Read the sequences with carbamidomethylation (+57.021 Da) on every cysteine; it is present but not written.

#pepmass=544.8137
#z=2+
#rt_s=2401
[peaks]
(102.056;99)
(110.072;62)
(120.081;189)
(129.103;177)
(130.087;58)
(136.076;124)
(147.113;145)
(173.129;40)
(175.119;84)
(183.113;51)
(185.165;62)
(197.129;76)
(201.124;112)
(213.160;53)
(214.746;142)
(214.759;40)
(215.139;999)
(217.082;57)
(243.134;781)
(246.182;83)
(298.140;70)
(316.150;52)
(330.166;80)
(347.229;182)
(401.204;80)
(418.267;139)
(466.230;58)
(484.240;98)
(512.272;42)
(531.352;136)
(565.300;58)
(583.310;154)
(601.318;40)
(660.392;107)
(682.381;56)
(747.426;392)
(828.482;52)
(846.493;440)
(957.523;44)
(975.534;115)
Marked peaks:
y1: 147.113
y2: 246.182
y3: 347.229
y4: 418.267
y5: 531.352
y6: 660.392
y7: 747.426
y8: 846.493
y9: 975.534
b2: 243.134
y1-H2O: 129.103
y1-NH3: 130.087
y8-H2O: 828.482
y9-H2O: 957.523
a2: 215.139
int TV-CO: 173.129
int TV-H2O: 183.113
int TV: 201.124
int SE: 217.082
int EVS-H2O: 298.140
int EVS: 316.150
int SEL: 330.166
int SELA: 401.204
imm. E: 102.056
First choice: LEVSELATVK (high)
Modifications: none
Precursor error: +0.3 ppm
Share of listed intensity explained: 77%
Source protein: Transcriptional regulator ATRX (ATRX, P46100)
Protein's organism: Homo sapiens
Order taken from the database: none

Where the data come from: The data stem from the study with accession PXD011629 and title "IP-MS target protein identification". Experimental condition: material: SDS-PAGE gel band of immunoprecipitate; treatment: immunoprecipitation with monoclonal antibody; extract: antibody pull-down, in-gel digest. Enzymatic digestion was performed using trypsin. Fragmentation: HCD.